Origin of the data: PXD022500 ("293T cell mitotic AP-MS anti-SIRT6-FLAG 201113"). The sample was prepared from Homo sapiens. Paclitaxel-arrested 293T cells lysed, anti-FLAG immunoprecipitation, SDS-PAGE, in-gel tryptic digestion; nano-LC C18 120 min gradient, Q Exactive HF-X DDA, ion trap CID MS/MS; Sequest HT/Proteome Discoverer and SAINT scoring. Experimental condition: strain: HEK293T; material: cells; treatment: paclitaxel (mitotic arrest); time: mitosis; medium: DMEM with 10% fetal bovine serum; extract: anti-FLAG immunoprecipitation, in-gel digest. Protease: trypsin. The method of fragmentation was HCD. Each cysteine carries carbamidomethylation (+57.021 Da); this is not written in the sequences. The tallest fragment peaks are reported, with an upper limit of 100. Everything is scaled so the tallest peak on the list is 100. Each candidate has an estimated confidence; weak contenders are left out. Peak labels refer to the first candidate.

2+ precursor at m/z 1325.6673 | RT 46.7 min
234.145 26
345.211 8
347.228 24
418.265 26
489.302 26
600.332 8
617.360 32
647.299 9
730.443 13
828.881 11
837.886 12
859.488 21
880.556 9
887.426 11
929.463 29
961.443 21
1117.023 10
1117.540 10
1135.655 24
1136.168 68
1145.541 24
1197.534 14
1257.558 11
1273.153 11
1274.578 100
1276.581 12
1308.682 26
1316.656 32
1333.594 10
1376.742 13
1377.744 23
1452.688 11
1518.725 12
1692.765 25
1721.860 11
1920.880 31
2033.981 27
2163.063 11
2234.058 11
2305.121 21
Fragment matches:
234.145 y2 +SK
347.228 y3 +L
418.265 y4 +A
489.302 y5 +A
617.360 y6 +Q
730.443 y7 +I
859.488 y8 +E
1376.742 y13
1721.860 y16 +SEE
929.463 b8
1145.541 b10 +SE
1274.578 b11 +E
1692.765 b15
1920.880 b17 +VE
2033.981 b18 +I
1117.023 b20^2 +QA
600.332 y6-NH3
1257.558 b11-NH3
837.886 b15-H2O^2
887.426 b16-H2O^2
1117.540 a10
1316.656 prec-H2O^2
647.299 int PFSSVE
Best hit: LTESINRDSEEPFSSVEIQAALSK
ID confidence: 99%
Modifications: none | Molecular formula: C113H184N30O43 | Mass error: +2.5 ppm | Explained intensity: 64% | Backbone bonds with an ion: 11 of 23 | Protein's organism: Homo sapiens | Measured neutral mass: 2649.320 Da